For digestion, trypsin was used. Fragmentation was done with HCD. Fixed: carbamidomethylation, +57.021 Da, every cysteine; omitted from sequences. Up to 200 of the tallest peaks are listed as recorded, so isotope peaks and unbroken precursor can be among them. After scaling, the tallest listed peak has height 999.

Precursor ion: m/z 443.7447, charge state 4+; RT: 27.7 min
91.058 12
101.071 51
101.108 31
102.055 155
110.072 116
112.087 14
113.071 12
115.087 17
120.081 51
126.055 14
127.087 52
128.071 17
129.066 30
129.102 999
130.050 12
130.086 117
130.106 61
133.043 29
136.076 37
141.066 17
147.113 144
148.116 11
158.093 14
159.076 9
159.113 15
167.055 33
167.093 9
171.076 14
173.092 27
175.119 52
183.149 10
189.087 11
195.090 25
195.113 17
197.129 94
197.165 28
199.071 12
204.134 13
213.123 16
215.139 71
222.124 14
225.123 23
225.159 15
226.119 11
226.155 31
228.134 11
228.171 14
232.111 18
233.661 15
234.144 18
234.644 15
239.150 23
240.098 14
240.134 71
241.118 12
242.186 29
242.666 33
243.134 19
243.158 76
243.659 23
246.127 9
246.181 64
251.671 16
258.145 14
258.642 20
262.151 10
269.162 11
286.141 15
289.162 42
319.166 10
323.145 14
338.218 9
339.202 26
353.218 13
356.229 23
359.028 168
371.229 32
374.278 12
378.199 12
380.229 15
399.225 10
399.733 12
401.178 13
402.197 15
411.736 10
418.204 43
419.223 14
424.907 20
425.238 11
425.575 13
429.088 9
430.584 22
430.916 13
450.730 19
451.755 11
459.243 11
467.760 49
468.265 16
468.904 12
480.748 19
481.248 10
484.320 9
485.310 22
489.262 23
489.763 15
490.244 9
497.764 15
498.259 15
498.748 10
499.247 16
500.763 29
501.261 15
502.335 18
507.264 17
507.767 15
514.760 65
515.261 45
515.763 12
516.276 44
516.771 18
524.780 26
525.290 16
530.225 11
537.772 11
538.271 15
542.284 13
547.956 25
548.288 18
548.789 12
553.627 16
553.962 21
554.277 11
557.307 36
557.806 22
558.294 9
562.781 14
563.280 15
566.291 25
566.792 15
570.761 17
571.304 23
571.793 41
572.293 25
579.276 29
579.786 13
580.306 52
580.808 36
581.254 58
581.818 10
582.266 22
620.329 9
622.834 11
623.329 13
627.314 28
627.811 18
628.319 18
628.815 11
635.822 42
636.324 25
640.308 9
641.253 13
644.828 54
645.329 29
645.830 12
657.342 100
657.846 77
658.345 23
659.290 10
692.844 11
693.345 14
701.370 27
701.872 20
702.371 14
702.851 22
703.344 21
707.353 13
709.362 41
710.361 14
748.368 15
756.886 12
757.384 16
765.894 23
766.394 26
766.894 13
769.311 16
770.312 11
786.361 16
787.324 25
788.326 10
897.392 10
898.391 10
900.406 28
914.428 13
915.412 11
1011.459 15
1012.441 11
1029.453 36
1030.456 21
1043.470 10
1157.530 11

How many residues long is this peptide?
A total of 14 residues.

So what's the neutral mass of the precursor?
1770.950 Da, i.e. (m/z − 1.00728) × 4.

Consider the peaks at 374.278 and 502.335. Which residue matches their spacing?
The residue mass of glutamine (Q) is 128.059, which matches the gap of 128.057.

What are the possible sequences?
IKELEQEREDQKVK [0.99]

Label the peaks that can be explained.
101.071 -> imm(Q) | 101.108 -> imm(K) | 102.055 -> imm(E) | 112.087 -> imm(R-NH3) | 129.102 -> y_1-H2O | 130.086 -> y_1-NH3 | 130.106 -> y_1-H2O+i | 147.113 -> y_1 | 148.116 -> y_1+i | 225.159 -> b_2-NH3 | 228.171 -> y_2-H2O | 234.144 -> b_4-NH3^2 | 242.186 -> b_2 | 243.158 -> y_4-NH3^2 | 243.659 -> y_4-NH3^2+i | 246.181 -> y_2 | 251.671 -> y_4^2 | 353.218 -> b_3-H2O | 356.229 -> int. QKV | 371.229 -> b_3 | 374.278 -> y_3 | 401.178 -> int. RED | 451.755 -> y_7^2 | 485.310 -> y_4-NH3 | 502.335 -> y_4 | 516.276 -> y_8^2 | 553.627 -> y_13^3 | 553.962 -> y_13^3+i | 571.304 -> y_9-H2O^2 | 571.793 -> y_9-NH3^2 | 572.293 -> y_9-NH3^2+i | 580.306 -> y_9^2 | 580.808 -> y_9^2+i | 635.822 -> b_10^2 | 636.324 -> b_10^2+i | 644.828 -> y_10^2 | 645.329 -> y_10^2+i | 645.830 -> y_10^2+2i | 701.370 -> y_11^2 | 701.872 -> y_11^2+i | 702.371 -> y_11^2+2i | 756.886 -> y_12-H2O^2 | 757.384 -> y_12-NH3^2 | 765.894 -> y_12^2 | 766.394 -> y_12^2+i | 766.894 -> y_12^2+2i

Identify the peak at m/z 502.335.
Peak m/z 502.335 -> y_4: the last 4 residues (QKVK), charge 1+.

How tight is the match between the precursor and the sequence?
Error in ppm: +1.2 (calculated m/z 443.7442).

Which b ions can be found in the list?
b2, b3 and b10.

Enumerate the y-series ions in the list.
y1, y2, y3, y4, y7, y8, y9, y10, y11, y12 and y13.